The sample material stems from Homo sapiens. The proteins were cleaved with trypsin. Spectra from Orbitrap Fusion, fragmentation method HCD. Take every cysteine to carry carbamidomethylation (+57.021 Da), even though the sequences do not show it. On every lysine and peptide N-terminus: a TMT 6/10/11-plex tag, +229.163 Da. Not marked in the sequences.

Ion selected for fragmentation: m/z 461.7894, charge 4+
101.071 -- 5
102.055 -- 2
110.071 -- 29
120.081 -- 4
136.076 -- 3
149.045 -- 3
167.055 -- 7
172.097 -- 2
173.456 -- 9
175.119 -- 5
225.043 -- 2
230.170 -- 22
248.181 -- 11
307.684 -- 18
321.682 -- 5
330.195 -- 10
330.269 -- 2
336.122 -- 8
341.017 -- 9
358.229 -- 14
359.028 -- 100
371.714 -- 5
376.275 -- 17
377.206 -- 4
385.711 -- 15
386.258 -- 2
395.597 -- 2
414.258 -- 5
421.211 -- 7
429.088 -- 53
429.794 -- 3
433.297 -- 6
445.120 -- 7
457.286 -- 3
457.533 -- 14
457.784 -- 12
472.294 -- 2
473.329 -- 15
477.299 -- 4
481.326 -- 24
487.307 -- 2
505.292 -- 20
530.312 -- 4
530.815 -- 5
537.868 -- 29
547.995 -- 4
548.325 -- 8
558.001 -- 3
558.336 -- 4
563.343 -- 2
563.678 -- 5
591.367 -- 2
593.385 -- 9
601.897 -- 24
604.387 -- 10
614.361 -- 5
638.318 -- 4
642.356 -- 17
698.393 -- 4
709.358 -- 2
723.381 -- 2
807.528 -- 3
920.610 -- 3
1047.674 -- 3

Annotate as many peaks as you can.
Q immonium: 101.071
E immonium: 102.055
H immonium: 110.071
F immonium: 120.081
cleaved tag: 230.170
b3^2: 321.682
b1: 358.229
y1: 376.275
b4^2: 385.711
b6^3: 414.258
p-H2O^4: 457.286
p-NH3^4: 457.533
p-NH3^4 iso1: 457.784
a2: 477.299
y4^2: 481.326
y2-H2O: 487.307
b2: 505.292
y5^2: 537.868
y6-NH3^2: 593.385
y6^2: 601.897
y3: 604.387
a3: 614.361
b3: 642.356

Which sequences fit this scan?
QFHQIKVEK
Posterior probability: 99%

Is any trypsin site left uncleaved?
The enzyme failed to cut after K6, giving a count of 1.